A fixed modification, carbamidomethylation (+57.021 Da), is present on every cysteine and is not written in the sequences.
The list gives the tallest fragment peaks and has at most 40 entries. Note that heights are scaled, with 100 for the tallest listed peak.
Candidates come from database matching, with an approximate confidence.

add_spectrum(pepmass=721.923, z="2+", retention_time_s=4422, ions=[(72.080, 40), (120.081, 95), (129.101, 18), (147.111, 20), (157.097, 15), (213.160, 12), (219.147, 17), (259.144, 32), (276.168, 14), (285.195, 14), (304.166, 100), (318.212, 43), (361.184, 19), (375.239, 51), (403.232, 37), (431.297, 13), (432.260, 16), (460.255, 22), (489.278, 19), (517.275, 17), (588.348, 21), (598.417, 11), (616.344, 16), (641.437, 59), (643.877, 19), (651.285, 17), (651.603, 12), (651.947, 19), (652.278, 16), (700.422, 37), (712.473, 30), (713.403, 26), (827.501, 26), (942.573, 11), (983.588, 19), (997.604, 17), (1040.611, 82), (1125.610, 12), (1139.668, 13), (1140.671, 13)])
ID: VGFVGGVDAPLIK(carb)K [strong, 90%]
PTMs: carbamylation on K13 | Monoisotopic mass: 1441.8293 Da | Bond coverage: 11 of 13 | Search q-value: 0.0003 | Protein: ABC transporter (HFX_1477, I3R4M5) | Position in protein: 196-209 | Organism: Haloferax mediterranei | Observed mass: 1441.831 Da | Order not shown by the fragments: V1-G2, P10-L11
Ion assignments:
304.166	b3
120.081	F immonium
1040.611	y10
641.437	y5
375.239	a4
318.212	y2
72.080	V immonium
403.232	b4
712.473	y6
827.501	y7
713.403	prec-NH3²⁺
460.255	b5
588.348	a7
147.111	y1
643.877	y12²⁺
983.588	y9
361.184	GFVG internal
489.278	a6
129.101	a2
517.275	b6
616.344	b7
432.260	a5
157.097	b2
276.168	a3
431.297	y3
1140.671	y11 isotope
1139.668	y11
1125.610	b12

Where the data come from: Source organism: Haloferax mediterranei ATCC 33500. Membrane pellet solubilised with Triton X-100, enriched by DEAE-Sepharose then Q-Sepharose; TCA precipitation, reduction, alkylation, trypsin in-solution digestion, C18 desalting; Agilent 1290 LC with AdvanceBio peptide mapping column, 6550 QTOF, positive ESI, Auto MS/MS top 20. Digested with trypsin. Fragmentation method: CID.